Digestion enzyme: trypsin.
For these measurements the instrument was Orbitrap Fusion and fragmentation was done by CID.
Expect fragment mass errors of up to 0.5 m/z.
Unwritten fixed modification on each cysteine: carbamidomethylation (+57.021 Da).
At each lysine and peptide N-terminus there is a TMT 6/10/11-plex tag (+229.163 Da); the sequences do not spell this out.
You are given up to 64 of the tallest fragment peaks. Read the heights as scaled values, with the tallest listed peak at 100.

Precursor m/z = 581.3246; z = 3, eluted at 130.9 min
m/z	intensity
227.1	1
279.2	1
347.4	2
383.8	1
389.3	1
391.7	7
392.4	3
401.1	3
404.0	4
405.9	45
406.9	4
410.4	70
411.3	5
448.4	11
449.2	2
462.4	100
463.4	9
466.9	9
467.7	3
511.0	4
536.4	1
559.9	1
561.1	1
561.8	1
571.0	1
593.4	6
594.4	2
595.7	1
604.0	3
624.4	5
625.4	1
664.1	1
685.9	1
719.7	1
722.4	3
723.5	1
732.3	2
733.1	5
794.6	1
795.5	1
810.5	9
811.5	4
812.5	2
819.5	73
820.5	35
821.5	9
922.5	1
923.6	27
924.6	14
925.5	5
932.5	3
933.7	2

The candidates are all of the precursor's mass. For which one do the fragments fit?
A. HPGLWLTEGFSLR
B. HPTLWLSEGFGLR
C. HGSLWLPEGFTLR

Choose C, HGSLWLPEGFTLR.

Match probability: 0.99
Annotation: 462.4: b6(2+), 819.5: y7, 410.4: y7(2+), 405.9: b5(2+), 820.5: y7 13C, 923.6: b6, 924.6: b6 13C, 810.5: b5, 466.9: y8(2+), 593.4: y5, 624.4: b4, 811.5: b5 13C, 511.0: b7(2+), 722.4: y6, 604.0: b9(2+), 932.5: y8, 594.4: y5 13C, 933.7: y8 13C, 723.5: y6 13C, 625.4: b4 13C